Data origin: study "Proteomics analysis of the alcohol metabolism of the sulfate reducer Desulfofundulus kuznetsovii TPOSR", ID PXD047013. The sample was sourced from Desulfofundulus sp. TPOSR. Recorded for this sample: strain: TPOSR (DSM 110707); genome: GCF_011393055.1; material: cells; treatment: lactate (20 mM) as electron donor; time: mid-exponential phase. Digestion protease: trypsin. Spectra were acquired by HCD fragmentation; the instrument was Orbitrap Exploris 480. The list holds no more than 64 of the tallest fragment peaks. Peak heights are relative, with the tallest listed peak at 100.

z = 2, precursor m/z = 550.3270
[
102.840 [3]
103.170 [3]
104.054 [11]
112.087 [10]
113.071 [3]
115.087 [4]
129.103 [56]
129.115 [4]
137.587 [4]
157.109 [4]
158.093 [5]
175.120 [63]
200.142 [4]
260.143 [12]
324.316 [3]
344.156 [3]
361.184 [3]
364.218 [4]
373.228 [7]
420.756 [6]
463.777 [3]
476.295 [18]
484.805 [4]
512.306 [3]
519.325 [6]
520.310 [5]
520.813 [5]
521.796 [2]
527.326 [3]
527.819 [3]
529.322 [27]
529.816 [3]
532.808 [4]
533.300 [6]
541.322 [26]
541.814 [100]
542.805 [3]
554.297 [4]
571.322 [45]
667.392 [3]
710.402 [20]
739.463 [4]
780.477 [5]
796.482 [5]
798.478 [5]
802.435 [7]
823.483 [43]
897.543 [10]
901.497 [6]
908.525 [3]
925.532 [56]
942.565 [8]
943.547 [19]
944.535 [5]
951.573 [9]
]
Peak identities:
175.12 → y1 +R
361.18 → y3 +GE
571.32 → y5 +PL
364.22 → y6++ +R
420.76 → y7++ +I
484.81 → y8++ +K
260.14 → b2 +MK
373.23 → b3 +I
529.32 → b4 +R
739.46 → b6 +PL
796.48 → b7 +G
925.53 → b8 +E
157.11 → y1-H2O
158.09 → y1-NH3
344.16 → y3-NH3
554.30 → y5-NH3
710.40 → y6-NH3
823.48 → y7-NH3
951.57 → y8-NH3
476.30 → y8-NH3++
512.31 → b4-NH3
541.32 → prec-H2O++
541.81 → prec-NH3++
104.05 → imm(M)
112.09 → imm(R-NH3)
129.12 → imm(R)
Call: MKIRPLGER
Confidence in the match: 99%
Close rivals: none
Modified residues: none
Monoisotopic mass: 1098.6332 Da
Protein match: Co-chaperonin GroES (groES, A0A1M6E6F8)
Protein positions: 1-9
Measured neutral mass: 1098.639 Da
Residues whose order the peaks leave open: P5-L6